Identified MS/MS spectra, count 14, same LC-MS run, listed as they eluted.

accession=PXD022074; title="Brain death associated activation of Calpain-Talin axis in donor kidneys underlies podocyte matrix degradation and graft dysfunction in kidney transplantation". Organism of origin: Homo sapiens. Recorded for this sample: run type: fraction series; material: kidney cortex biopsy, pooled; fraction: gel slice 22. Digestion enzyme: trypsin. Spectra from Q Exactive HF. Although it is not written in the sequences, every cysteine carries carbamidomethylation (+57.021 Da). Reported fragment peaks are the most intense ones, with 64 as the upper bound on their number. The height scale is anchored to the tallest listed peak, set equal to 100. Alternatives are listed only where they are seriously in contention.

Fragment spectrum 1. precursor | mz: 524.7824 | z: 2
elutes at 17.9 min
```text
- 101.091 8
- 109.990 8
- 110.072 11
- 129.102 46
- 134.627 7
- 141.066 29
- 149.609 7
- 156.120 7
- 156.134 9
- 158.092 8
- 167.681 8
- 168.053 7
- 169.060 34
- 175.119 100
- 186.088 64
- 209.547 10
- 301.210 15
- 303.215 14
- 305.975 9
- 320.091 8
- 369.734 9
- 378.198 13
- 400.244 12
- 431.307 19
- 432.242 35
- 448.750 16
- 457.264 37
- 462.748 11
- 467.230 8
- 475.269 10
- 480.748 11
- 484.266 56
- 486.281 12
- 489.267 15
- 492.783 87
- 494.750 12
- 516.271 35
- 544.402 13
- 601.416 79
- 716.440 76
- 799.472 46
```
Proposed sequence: ANM[Oxidation]DGLKKR
Probability: 99%
Theoretical neutral mass: 1047.5495 Da; Mass error: +0.7 ppm; From protein: Signal recognition particle 14 kDa protein (SRP14, P37108); Species: Homo sapiens; Observed mass: 1047.550 Da
Fragment assignments:
158.092 → a2
169.060 → b2-17
175.119 → y1
186.088 → b2
301.210 → y5^2+
303.215 → y2
320.091 → int M[Oxidation]DG
400.244 → y7-64^2+
431.307 → y3
432.242 → y7^2+
457.264 → y8-64^2+
480.748 → y8-17^2+
489.267 → y8^2+
492.783 → prec-64^2+
516.271 → prec-17^2+
601.416 → y5
716.440 → y6

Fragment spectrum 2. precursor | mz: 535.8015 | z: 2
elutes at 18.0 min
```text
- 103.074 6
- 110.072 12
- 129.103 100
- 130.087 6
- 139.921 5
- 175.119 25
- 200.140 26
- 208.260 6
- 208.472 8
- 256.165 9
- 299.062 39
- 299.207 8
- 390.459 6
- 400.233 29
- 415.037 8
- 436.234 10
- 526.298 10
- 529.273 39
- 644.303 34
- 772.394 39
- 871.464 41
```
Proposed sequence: AKVKDEPQR
Probability: 99%
Theoretical neutral mass: 1069.5880 Da; Mass error: +0.4 ppm; Observed mass: 1069.588 Da
Fragment assignments:
175.119 → y1
200.140 → b2
299.207 → b3
400.233 → y3
436.234 → y7^2+
529.273 → y4
644.303 → y5
772.394 → y6
871.464 → y7

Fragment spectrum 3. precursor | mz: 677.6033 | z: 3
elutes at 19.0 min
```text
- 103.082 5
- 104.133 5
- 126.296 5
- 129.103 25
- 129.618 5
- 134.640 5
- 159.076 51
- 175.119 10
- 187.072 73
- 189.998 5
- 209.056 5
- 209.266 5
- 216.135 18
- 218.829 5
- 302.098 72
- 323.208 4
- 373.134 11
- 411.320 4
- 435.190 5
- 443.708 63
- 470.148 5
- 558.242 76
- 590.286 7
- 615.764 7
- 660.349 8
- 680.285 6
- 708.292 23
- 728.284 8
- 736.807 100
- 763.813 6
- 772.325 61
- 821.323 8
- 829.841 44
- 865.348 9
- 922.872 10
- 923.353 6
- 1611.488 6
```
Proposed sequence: DADADAGGGADGGDGRGGHSCR
Probability: 90%
Theoretical neutral mass: 2029.7893 Da; Mass error: -0.6 ppm; From protein: EKC/KEOPS complex subunit LAGE3 (LAGE3, Q14657); Species: Homo sapiens; Observed mass: 2029.788 Da
Fragment assignments:
159.076 → a2
175.119 → y1
187.072 → b2
302.098 → b3
373.134 → b4
435.190 → y8-17^2+
443.708 → y8^2+
470.148 → b5-18
558.242 → y11^2+
708.292 → y15^2+
736.807 → y16^2+
763.813 → y17-17^2+
772.325 → y17^2+
821.323 → y18-17^2+
829.841 → y18^2+
922.872 → y20^2+

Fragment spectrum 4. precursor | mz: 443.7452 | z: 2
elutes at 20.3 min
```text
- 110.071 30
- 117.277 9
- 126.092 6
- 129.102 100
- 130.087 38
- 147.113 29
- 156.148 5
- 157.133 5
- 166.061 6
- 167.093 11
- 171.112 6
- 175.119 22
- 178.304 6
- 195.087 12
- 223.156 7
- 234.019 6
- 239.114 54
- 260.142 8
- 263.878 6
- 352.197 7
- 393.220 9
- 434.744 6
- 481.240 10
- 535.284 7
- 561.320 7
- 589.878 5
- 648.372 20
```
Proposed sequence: THLEMKK
Probability: 98%
Theoretical neutral mass: 885.4742 Da; Mass error: +1.8 ppm; From protein: Allograft inflammatory factor 1-like (AIF1L, Q9BQI0); Species: Homo sapiens; Observed mass: 885.476 Da
Fragment assignments:
110.071 → imm(H)
129.102 → y1-18
130.087 → y1-17
147.113 → y1
239.114 → b2
260.142 → int MK
352.197 → b3
393.220 → y6^2+
481.240 → b4
535.284 → y4
648.372 → y5

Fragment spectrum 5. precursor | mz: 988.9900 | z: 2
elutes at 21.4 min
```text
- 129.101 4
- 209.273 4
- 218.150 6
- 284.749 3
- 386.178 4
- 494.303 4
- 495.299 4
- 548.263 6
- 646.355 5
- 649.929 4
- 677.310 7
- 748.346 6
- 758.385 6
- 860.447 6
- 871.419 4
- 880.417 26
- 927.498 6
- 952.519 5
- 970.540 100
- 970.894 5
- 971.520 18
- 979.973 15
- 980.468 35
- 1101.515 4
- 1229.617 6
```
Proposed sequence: NRDASTLQSQKAEGTGDAK
Probability: 90%
Theoretical neutral mass: 1975.9559 Da; Mass error: +4.8 ppm; From protein: High mobility group nucleosome-binding domain-containing protein 4 (HMGN4, O00479); Species: Homo sapiens; Observed mass: 1975.965 Da
Fragment assignments:
129.101 → y1-18
218.150 → y2
386.178 → b3
548.263 → y6
677.310 → y7
748.346 → y8
758.385 → b7
871.419 → b17-18^2+
880.417 → b17^2+
979.973 → prec-18^2+
980.468 → prec-17^2+
1101.515 → b10
1229.617 → b11

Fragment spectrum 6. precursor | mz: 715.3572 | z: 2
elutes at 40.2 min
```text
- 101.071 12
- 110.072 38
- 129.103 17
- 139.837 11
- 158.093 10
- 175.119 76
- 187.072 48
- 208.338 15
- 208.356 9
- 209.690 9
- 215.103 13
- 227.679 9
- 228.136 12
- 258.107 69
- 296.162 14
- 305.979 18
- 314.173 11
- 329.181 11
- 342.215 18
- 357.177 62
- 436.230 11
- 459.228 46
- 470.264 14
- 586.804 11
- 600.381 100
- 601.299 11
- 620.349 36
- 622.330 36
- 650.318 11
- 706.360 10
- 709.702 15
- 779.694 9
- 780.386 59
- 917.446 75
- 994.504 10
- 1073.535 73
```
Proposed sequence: GEAVGVHCALGFGR
Probability: 99%
Theoretical neutral mass: 1428.6932 Da; Mass error: +4.6 ppm; From protein: Dual specificity protein phosphatase 23 (DUSP23, Q9BVJ7); Species: Homo sapiens; Observed mass: 1428.700 Da
Fragment assignments:
110.072 → imm(H)
158.093 → y1-17
175.119 → y1
187.072 → b2
228.136 → int AVG
258.107 → b3
329.181 → a4
357.177 → b4
436.230 → y4
459.228 → y8^2+
586.804 → y11^2+
620.349 → y6
622.330 → y12^2+
650.318 → b7
706.360 → prec-18^2+
780.386 → y7
917.446 → y8
1073.535 → y10

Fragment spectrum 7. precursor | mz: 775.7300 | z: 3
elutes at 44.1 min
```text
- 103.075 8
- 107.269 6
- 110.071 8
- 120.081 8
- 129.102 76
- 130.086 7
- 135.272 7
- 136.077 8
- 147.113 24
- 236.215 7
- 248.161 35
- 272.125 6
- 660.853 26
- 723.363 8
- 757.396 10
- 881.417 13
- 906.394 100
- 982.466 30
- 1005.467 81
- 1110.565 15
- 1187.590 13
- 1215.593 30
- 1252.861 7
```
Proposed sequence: AAFERESDVPLKTEEFEVTK
Probability: 90%
Theoretical neutral mass: 2324.1536 Da; Mass error: +6.3 ppm; From protein: Myeloid-derived growth factor (MYDGF, Q969H8); Species: Homo sapiens; Observed mass: 2324.168 Da
Fragment assignments:
120.081 → imm(F)
129.102 → y1-18
130.086 → y1-17
147.113 → y1
248.161 → y2
660.853 → y11^2+
881.417 → y7
906.394 → b8
982.466 → y8
1005.467 → b9
1110.565 → y9
1215.593 → b11

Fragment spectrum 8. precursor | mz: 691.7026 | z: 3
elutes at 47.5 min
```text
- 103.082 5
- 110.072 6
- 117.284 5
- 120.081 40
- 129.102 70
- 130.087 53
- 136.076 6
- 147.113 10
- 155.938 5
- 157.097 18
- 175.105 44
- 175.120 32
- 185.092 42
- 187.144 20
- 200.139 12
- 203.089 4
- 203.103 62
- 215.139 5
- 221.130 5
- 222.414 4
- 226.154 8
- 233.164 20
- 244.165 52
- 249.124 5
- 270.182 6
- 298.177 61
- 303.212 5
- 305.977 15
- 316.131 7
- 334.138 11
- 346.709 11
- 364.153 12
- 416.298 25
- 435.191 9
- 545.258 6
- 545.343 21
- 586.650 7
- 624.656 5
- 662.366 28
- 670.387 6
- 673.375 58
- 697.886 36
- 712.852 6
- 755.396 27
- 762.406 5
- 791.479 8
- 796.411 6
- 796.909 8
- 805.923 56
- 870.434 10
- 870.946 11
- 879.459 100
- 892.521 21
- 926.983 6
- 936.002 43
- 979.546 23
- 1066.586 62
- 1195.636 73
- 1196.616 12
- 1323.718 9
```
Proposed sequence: TTIFTDAKESSTVFELKR
Probability: 99%
Theoretical neutral mass: 2072.0790 Da; Mass error: +3.4 ppm; From protein: Elongin-B (ELOB, Q15370); Species: Homo sapiens; Observed mass: 2072.086 Da
Fragment assignments:
120.081 → imm(F)
175.105 → a2
175.120 → y1
185.092 → b2-18
187.144 → int TI-28
200.139 → y3-17^2+
203.103 → b2
215.139 → int TI
221.130 → int FT-28
249.124 → int FT
298.177 → b3-18
303.212 → y2
346.709 → y5^2+
364.153 → int FTD
416.298 → y3
435.191 → int FTDA
545.343 → y4
662.366 → y11^2+
697.886 → y12^2+
755.396 → y13^2+
791.479 → y6
796.909 → y14-18^2+
805.923 → y14^2+
870.946 → y15-17^2+
879.459 → y15^2+
892.521 → y7
926.983 → y16-18^2+
936.002 → y16^2+
979.546 → y8
1066.586 → y9
1195.636 → y10
1323.718 → y11

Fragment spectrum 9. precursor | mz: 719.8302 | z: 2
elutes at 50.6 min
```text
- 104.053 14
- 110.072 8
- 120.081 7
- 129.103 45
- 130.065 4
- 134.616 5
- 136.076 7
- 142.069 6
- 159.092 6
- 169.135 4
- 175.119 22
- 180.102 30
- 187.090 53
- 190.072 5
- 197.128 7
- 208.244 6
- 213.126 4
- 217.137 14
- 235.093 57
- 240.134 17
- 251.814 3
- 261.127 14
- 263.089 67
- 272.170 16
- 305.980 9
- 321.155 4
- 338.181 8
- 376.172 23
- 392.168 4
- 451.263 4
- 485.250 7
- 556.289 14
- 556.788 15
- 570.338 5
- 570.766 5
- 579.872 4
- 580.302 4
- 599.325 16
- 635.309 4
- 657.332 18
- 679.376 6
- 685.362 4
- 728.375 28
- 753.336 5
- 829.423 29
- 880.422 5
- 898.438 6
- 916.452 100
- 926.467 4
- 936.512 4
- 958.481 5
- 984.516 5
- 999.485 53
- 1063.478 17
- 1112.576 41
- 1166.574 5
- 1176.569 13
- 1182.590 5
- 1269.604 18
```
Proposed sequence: MMLM[Oxidation]STATAFYR
Probability: 99%
Theoretical neutral mass: 1437.6455 Da; Mass error: +0.3 ppm; From protein: Microsomal glutathione S-transferase 1 (MGST1, P10620); Species: Homo sapiens; Observed mass: 1437.646 Da
Fragment assignments:
104.053 → imm(M)
120.081 → imm(F)
136.076 → imm(Y)
175.119 → y1
235.093 → a2
261.127 → int LM[Oxidation]
263.089 → b2
321.155 → y2-17
338.181 → y2
376.172 → b3
392.168 → int MLM[Oxidation]
485.250 → y3
556.289 → y4
657.332 → y5
728.375 → y6
829.423 → y7
898.438 → y8-18
916.452 → y8
999.485 → y9-64
1063.478 → y9
1112.576 → y10-64
1176.569 → y10

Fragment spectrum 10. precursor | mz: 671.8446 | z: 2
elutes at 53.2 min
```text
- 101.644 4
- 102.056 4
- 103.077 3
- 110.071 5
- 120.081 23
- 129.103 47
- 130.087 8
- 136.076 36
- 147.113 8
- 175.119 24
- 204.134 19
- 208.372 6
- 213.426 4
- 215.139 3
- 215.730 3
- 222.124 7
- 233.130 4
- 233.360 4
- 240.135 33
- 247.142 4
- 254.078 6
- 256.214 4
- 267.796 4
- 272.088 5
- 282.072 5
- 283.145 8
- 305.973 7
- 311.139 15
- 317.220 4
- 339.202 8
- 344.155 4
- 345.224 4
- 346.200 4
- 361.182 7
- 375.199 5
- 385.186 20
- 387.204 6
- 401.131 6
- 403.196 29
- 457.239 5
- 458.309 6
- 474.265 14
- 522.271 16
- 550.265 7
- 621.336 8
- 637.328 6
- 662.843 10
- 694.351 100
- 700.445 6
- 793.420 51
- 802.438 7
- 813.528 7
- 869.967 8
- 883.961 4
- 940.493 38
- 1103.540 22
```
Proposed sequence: [Gln->pyro-Glu]-QKYFVGYLGER
Probability: 99%
Theoretical neutral mass: 1341.6717 Da; Mass error: +2.2 ppm; From protein: Arachidonate 5-lipoxygenase-activating protein (ALOX5AP, P20292); Species: Homo sapiens; Observed mass: 1341.675 Da
Fragment assignments:
102.056 → imm(E)
120.081 → imm(F)
136.076 → imm(Y)
175.119 → y1
222.124 → b2-18
240.135 → b2
247.142 → int FV
283.145 → int YF-28
311.139 → int YF
344.155 → y3-17
361.182 → y3
375.199 → a3
385.186 → b3-18
403.196 → b3
457.239 → y4-17
474.265 → y4
522.271 → a4
550.265 → b4
637.328 → y5
662.843 → prec-18^2+
694.351 → y6
793.420 → y7
940.493 → y8
1103.540 → y9

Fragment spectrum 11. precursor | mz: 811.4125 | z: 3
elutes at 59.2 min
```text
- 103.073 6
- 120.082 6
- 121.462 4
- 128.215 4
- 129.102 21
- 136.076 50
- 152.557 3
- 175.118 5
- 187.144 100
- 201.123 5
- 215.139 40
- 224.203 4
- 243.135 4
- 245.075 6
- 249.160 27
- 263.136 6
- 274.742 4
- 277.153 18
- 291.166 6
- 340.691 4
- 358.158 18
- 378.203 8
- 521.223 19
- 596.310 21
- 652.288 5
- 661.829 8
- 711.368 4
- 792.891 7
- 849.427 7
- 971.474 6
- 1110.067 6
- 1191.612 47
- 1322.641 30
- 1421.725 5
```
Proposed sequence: TIYLEDIYVMPEYRGQGIGSK
Probability: 90%
Theoretical neutral mass: 2431.2093 Da; Mass error: +2.6 ppm; From protein: Thialysine N-epsilon-acetyltransferase (SAT2, Q96F10); Species: Homo sapiens; Observed mass: 2431.216 Da
Fragment assignments:
129.102 → y1-18
136.076 → imm(Y)
187.144 → a2
215.139 → b2
243.135 → int LE
245.075 → int ED
249.160 → int IY-28
277.153 → int IY
291.166 → y3
358.158 → int LED
378.203 → b3
521.223 → int YLED
596.310 → y11^2+
661.829 → y12^2+
711.368 → y13^2+
792.891 → y14^2+
849.427 → y15^2+
971.474 → y17^2+
1191.612 → y11
1322.641 → y12
1421.725 → y13

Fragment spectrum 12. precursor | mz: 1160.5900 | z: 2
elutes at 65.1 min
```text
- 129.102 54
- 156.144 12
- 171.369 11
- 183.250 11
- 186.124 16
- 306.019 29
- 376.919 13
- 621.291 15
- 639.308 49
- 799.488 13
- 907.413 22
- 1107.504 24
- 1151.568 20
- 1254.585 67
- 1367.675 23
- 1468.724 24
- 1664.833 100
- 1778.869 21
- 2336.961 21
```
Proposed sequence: QVEGKNPVTIFSLATNEMWR
Probability: 90%
Theoretical neutral mass: 2319.1682 Da; Mass error: -1.2 ppm; From protein: Single-stranded DNA-binding protein, mitochondrial (SSBP1, Q04837); Species: Homo sapiens; Observed mass: 2319.165 Da
Fragment assignments:
186.124 → int GK
621.291 → y4
639.308 → b6-17
907.413 → y7
1107.504 → y9
1151.568 → prec-18^2+
1254.585 → y10
1367.675 → y11
1468.724 → y12
1664.833 → y14
1778.869 → y15

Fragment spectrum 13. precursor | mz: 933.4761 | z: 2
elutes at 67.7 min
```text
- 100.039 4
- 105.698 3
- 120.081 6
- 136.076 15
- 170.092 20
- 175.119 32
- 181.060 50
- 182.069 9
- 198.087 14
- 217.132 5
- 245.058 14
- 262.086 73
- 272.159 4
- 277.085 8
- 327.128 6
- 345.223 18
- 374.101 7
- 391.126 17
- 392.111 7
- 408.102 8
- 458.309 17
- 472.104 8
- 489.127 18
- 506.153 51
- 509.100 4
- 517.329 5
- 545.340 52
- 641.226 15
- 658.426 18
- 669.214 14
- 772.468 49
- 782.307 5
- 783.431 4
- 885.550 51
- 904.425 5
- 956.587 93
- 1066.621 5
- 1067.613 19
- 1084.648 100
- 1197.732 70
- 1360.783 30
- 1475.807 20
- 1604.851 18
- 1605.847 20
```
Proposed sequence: NM[Oxidation]EDYLQALNISLAVR
Probability: 99%
Theoretical neutral mass: 1864.9353 Da; Mass error: +1.3 ppm; From protein: Retinol-binding protein 5 (RBP5, P82980); Species: Homo sapiens; Observed mass: 1864.938 Da
Fragment assignments:
136.076 → imm(Y)
175.119 → y1
198.087 → b2-64
245.058 → b2-17
262.086 → b2
272.159 → int SLA
277.085 → int M[Oxidation]E
327.128 → b3-64
345.223 → y3
374.101 → b3-17
391.126 → b3
392.111 → int M[Oxidation]ED
458.309 → y4
489.127 → b4-17
506.153 → b4
545.340 → y5
641.226 → a5
658.426 → y6
669.214 → b5
772.468 → y7
782.307 → b6
885.550 → y8
956.587 → y9
1066.621 → y10-18
1067.613 → y10-17
1084.648 → y10
1197.732 → y11
1360.783 → y12
1475.807 → y13
1604.851 → y14
1605.847 → y14 13C

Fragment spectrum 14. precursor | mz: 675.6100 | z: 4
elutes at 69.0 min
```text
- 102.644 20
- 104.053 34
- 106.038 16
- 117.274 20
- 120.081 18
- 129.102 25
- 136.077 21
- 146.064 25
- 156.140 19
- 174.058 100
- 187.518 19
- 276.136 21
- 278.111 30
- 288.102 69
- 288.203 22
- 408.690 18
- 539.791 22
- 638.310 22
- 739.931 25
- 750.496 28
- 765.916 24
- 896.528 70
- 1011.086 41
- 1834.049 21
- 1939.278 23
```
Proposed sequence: [Acetyl]-MNYMPGTASLIEDIDKKHLVLLR
Probability: 90%
Theoretical neutral mass: 2698.4186 Da; Mass error: -2.9 ppm; From protein: U6 snRNA-associated Sm-like protein LSm1 (LSM1, O15116); Species: Homo sapiens; Observed mass: 2698.411 Da
Fragment assignments:
104.053 → imm(M)
136.077 → imm(Y)
146.064 → a1
174.058 → b1
278.111 → int NY
288.102 → b2
288.203 → y2
739.931 → y12^2+
750.496 → y6
896.528 → y15^2+
1011.086 → y18^2+